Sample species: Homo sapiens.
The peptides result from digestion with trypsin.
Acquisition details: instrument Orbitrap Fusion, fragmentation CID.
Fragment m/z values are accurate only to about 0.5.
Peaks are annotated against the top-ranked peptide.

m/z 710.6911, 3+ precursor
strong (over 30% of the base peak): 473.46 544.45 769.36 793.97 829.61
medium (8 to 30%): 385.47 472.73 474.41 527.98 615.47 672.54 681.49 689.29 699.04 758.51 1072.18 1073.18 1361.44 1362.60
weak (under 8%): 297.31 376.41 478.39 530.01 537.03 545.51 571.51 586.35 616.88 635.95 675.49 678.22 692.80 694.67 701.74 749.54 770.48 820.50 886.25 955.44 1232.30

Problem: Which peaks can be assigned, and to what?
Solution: b(13)++ 829.61 | y(2) 473.46 | b(12)++ 793.97 | y(3) 544.45 | y(6) 769.36 | y(6)++ 385.47 | b(9) 1361.44 | b(7)-H2O++ 527.98 | b(4) or b(11)++ 758.51 | b(9) isotope 1362.60 | y(2) isotope 474.41 | b(9)++ 681.49 | y(5) 672.54 | y(4) 615.47 | b(11)-H2O++ 749.54 | b(7)++ 537.03 | y(6) isotope 770.48 | b(8)++ 616.88 | y(8)++ 530.01 | y(1) 376.41 | b(6)-H2O 955.44 | b(13)-H2O++ 820.50 | y(3) isotope 545.51

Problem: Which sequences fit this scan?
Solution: (+229.16)-SYDYQSVC(+57.02)EPGAAPK(+229.16)
Confidence in the match: 99%

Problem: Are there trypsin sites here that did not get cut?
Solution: None present.

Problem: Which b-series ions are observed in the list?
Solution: b7, b8, b9, b12 and b13.

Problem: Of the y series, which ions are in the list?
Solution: y1, y2, y3, y4, y5, y6 and y8.